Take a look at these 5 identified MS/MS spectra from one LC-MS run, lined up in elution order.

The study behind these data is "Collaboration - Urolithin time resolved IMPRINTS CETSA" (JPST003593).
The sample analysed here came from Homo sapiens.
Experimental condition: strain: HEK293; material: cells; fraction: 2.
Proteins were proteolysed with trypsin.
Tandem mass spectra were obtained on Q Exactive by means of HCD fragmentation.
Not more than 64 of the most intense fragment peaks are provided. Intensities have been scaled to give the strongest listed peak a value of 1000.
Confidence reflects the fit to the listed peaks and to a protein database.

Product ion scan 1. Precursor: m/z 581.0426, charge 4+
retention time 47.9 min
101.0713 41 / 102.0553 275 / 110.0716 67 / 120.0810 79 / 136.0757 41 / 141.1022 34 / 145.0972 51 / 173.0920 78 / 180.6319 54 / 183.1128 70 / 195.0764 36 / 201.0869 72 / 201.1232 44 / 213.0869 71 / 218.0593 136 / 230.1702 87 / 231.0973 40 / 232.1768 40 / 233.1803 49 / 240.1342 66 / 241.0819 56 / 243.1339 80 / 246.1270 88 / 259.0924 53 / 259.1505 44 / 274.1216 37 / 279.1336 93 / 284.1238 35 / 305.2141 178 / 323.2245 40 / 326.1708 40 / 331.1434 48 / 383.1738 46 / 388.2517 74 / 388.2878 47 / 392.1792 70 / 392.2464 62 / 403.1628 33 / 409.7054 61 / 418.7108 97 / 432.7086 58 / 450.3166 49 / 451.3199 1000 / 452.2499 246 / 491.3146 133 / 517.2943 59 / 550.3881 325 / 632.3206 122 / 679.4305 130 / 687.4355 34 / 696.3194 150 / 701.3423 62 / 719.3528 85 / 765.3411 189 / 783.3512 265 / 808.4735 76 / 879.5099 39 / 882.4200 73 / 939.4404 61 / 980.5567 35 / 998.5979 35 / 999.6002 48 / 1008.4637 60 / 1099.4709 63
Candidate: [+304.2071]-M[+15.9949]EDSVGC[+57.0215]LETAEEVK[+304.2071]
Estimated probability: 99%
Alternative assignments: none found
Monoisotopic mass: 2320.1424 Da
Precursor mass error: -0.5 ppm
Bonds covered: 12 of 14
Assigned peaks: 102.0553 (immonium E); 145.0972 (TA-CO internal); 173.0920 (TA internal); 201.0869 (AE internal); 213.0869 (ET-H2O internal); 218.0593 (GC[+57.0215] internal); 231.0973 (ET internal); 241.0819 (EE-H2O internal); 243.1339 (LE internal); 246.1270 (C[+57.0215]L-CO internal); 259.0924 (EE internal); 274.1216 (C[+57.0215]L internal); 305.2141 (cleaved tag); 331.1434 (GC[+57.0215]L internal); 403.1628 (C[+57.0215]LE internal); 451.3199 (y1); 452.2499 (b1); 517.2943 (b2-CH4SO); 550.3881 (y2); 632.3206 (b3-CH4SO); 679.4305 (y3); 696.3194 (b3); 719.3528 (b4-CH4SO); 765.3411 (b4-H2O); 783.3512 (b4); 808.4735 (y4); 879.5099 (y5); 882.4200 (b5); 939.4404 (b6); 980.5567 (y6); 1099.4709 (b7)

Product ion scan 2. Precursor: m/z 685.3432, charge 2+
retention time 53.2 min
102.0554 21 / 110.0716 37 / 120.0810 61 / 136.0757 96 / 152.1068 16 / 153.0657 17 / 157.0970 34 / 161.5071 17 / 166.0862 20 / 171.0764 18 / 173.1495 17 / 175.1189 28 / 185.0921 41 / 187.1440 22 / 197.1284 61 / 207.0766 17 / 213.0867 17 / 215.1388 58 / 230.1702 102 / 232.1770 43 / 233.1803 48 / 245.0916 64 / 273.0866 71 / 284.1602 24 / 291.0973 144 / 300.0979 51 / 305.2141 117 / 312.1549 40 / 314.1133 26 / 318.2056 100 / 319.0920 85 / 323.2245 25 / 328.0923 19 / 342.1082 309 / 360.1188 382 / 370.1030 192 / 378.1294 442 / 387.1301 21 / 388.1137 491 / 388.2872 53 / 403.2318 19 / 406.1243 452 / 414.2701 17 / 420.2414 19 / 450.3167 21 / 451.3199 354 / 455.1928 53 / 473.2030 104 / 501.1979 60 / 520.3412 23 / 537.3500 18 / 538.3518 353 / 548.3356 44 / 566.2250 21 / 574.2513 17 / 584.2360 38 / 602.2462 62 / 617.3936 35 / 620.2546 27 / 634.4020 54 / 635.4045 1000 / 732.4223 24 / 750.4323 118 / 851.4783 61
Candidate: [+42.0106]-M[+15.9949]ESLTDPSK[+304.2071]
Estimated probability: 99%
Alternative assignments: none found
Monoisotopic mass: 1368.6767 Da
Precursor mass error: -3.6 ppm
Bonds covered: 7 of 8
Assigned peaks: 102.0554 (immonium E); 157.0970 (PS-CO internal); 185.0921 (PS internal); 187.1440 (LT-CO internal); 197.1284 (LT-H2O internal); 213.0867 (DP internal); 215.1388 (LT internal); 291.0973 (a2); 305.2141 (cleaved tag); 319.0920 (b2); 378.1294 (a3); 388.1137 (b3-H2O); 406.1243 (b3); 451.3199 (y1); 501.1979 (b4-H2O); 520.3412 (y2-H2O); 538.3518 (y2); 602.2462 (b5-H2O); 617.3936 (y3-H2O); 620.2546 (b5); 635.4045 (y3); 732.4223 (y4-H2O); 750.4323 (y4); 851.4783 (y5)

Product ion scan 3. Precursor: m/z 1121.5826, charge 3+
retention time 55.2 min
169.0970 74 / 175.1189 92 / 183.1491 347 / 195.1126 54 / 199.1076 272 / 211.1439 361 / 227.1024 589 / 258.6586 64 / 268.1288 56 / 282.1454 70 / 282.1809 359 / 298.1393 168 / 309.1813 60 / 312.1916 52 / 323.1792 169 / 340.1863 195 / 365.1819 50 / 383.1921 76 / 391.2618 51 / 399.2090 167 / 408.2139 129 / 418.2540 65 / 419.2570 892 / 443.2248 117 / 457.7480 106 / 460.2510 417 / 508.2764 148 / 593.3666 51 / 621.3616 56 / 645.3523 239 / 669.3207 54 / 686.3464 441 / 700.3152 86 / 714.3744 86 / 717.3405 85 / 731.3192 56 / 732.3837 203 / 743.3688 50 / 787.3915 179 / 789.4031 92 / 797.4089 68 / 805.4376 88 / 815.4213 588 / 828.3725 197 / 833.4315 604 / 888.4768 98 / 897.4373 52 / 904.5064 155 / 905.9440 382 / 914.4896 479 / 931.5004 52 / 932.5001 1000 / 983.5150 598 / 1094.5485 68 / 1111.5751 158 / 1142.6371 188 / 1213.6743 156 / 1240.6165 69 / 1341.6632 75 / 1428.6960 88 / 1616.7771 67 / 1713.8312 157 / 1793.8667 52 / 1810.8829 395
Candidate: [+304.2071]-NPESTVPIAPELPPSTSTEQPVTPEPTSR
Estimated probability: 99%
Alternative assignments: none found
Monoisotopic mass: 3361.7214 Da
Precursor mass error: +1.4 ppm
Bonds covered: 19 of 28
Assigned peaks: 169.0970 (AP internal); 175.1189 (y1); 183.1491 (PI-CO internal); 195.1126 (PP internal); 199.1076 (TP internal); 211.1439 (PI internal); 227.1024 (PE internal); 282.1454 (PPS internal); 282.1809 (PIA internal); 298.1393 (APE internal); 340.1863 (PEL internal); 383.1921 (PPST internal); 391.2618 (a1); 419.2570 (b1); 443.2248 (y4-NH3); 460.2510 (y4); 508.2764 (PIAPE internal); 621.3616 (PIAPEL internal); 645.3523 (b3); 669.3207 (y6-NH3); 686.3464 (y6); 714.3744 (b4-H2O); 732.3837 (b4); 787.3915 (y7); 805.4376 (a5); 815.4213 (b5-H2O); 833.4315 (b5); 897.4373 (y17-NH3^2); 904.5064 (a6); 905.9440 (y17^2); 914.4896 (b6-H2O); 932.5001 (b6); 983.5150 (y9); 1094.5485 (y10-NH3); 1111.5751 (y10); 1142.6371 (b8); 1213.6743 (b9); 1240.6165 (y11); 1341.6632 (y12); 1428.6960 (y13); 1616.7771 (y15); 1713.8312 (y16); 1793.8667 (y17-NH3); 1810.8829 (y17)

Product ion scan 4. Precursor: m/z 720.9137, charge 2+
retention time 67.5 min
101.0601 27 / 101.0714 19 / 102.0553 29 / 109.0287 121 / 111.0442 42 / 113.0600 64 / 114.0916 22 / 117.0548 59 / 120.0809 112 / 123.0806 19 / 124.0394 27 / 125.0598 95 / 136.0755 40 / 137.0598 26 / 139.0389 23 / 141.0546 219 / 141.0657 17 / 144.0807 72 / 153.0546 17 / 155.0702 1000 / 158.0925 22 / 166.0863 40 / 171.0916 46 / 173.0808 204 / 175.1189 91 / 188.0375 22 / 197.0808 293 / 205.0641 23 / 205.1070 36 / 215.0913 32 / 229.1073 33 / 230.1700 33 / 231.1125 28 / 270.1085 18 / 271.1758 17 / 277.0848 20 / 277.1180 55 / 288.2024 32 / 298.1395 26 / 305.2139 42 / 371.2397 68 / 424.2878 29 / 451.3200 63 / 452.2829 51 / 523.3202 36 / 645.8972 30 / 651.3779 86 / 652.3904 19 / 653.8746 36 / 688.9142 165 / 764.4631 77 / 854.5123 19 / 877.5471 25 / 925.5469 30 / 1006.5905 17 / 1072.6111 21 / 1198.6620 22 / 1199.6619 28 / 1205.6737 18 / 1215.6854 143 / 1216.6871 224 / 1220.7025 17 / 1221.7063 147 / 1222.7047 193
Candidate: [+304.2071]-FAQLLEM[+15.9949]LR
Estimated probability: 90%
Alternative assignments: none found
Monoisotopic mass: 1439.8131 Da
Precursor mass error: -0.2 ppm
Bonds covered: 8 of 8
Assigned peaks: 101.0714 (immonium Q); 102.0553 (immonium E); 120.0809 (immonium F); 158.0925 (y1-NH3); 175.1189 (y1); 271.1758 (y2-NH3); 288.2024 (y2); 305.2139 (cleaved tag); 371.2397 (y3-CH4SO); 424.2878 (a1); 452.2829 (b1); 523.3202 (b2); 651.3779 (b3); 688.9142 (precursor-CH4SO^2); 764.4631 (b4); 854.5123 (y7-CH4SO); 877.5471 (b5); 925.5469 (y8-CH4SO); 1006.5905 (b6)

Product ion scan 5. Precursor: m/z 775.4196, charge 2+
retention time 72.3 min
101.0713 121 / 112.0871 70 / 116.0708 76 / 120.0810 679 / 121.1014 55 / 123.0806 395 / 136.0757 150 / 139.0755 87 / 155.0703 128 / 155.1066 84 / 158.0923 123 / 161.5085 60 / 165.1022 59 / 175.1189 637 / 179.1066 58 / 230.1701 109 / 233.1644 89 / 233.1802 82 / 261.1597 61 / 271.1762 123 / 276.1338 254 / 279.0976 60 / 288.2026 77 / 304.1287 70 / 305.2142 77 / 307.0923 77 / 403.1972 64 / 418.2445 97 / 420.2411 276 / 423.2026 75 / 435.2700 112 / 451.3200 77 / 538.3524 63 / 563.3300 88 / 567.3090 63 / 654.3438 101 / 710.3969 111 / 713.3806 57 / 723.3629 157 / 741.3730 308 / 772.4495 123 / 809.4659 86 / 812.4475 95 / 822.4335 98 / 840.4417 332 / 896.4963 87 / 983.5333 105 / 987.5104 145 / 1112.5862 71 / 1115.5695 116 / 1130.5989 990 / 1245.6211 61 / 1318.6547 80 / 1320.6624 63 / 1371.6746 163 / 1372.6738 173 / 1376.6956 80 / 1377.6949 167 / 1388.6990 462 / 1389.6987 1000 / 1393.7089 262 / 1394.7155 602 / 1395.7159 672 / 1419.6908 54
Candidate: [+304.2071]-DFSSVFQFLR
Estimated probability: 99%
Alternative assignments: none found
Monoisotopic mass: 1548.8261 Da
Precursor mass error: -0.9 ppm
Bonds covered: 9 of 9
Assigned peaks: 101.0713 (immonium Q); 112.0871 (immonium R-NH3); 120.0810 (immonium F); 158.0923 (y1-NH3); 175.1189 (y1); 233.1644 (FL-CO internal); 261.1597 (FL internal); 271.1762 (y2-NH3); 276.1338 (FQ internal); 288.2026 (y2); 305.2142 (cleaved tag); 418.2445 (y3-NH3); 420.2411 (b1); 423.2026 (FQF internal); 435.2700 (y3); 563.3300 (y4); 567.3090 (b2); 654.3438 (b3); 710.3969 (y5); 713.3806 (a4); 723.3629 (b4-H2O); 741.3730 (b4); 809.4659 (y6); 812.4475 (a5); 822.4335 (b5-H2O); 840.4417 (b5); 896.4963 (y7); 983.5333 (y8); 987.5104 (b6); 1112.5862 (y9-H2O); 1115.5695 (b7); 1130.5989 (y9); 1245.6211 (b8-NH3)